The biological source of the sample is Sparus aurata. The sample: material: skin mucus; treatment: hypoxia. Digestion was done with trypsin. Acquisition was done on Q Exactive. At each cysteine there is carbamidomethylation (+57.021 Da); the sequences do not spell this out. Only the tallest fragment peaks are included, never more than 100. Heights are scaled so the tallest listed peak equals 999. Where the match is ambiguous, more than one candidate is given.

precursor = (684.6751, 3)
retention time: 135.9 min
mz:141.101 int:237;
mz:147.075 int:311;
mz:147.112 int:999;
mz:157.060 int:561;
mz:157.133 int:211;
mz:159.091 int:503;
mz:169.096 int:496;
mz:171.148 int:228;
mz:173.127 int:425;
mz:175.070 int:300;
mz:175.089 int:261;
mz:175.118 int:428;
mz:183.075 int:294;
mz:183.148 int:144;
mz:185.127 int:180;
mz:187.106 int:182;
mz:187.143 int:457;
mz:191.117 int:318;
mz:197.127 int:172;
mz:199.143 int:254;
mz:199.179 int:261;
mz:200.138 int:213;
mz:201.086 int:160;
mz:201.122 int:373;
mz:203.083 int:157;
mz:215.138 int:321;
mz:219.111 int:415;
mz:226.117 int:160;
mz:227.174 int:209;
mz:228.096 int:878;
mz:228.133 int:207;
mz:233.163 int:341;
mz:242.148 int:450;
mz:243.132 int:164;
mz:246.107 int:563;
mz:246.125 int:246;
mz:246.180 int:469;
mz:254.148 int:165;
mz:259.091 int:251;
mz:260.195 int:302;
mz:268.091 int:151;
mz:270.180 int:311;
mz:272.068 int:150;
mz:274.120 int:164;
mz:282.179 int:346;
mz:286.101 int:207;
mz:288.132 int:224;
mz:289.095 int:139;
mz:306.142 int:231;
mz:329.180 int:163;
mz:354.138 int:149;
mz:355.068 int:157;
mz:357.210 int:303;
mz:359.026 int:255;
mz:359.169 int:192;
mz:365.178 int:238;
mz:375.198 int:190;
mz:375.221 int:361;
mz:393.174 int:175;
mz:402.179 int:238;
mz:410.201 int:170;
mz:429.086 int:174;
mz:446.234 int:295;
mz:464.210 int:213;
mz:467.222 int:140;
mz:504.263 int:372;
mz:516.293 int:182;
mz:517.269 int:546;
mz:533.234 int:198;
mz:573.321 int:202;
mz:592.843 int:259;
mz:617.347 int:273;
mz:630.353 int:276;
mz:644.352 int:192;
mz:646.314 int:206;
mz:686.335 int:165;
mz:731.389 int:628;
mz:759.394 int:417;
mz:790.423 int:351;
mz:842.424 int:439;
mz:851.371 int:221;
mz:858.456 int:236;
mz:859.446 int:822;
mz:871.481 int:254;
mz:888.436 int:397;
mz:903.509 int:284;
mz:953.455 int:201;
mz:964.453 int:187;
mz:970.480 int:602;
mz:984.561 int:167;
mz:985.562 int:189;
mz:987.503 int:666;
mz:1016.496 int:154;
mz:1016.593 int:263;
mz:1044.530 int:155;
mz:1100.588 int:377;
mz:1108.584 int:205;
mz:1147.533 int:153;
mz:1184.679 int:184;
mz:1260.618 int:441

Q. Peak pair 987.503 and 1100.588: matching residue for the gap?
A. The spacing of 113.085 matches leucine or isoleucine (L/I), whose residue mass is 113.084.

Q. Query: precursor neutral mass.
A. 2051.003 Da = 3 × (m/z − 1.00728).

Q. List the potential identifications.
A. SSAFASIQCLQQNLEEVK 99%

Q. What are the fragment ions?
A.
147.075  a2
147.112  y1
157.060  b2-H2O
175.070  b2
228.096  b3-H2O
246.107  b3
246.180  y2
288.132  internal-SAF-H2O
306.142  internal-SAF
329.180  internal-SIQ
357.210  y3-H2O
365.178  a4
375.221  y3
393.174  b4
402.179  internal-IQC
464.210  b5
504.263  y4
533.234  b6-H2O
617.347  y5
646.314  b7-H2O
686.335  y11-NH3²⁺
731.389  y6
842.424  y7-NH3
859.446  y7
970.480  y8-NH3
987.503  y8
1100.588  y9
1260.618  y10

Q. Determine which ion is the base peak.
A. The peak at m/z 147.112 comes from y1, that is, the last residue (K), charge 1+.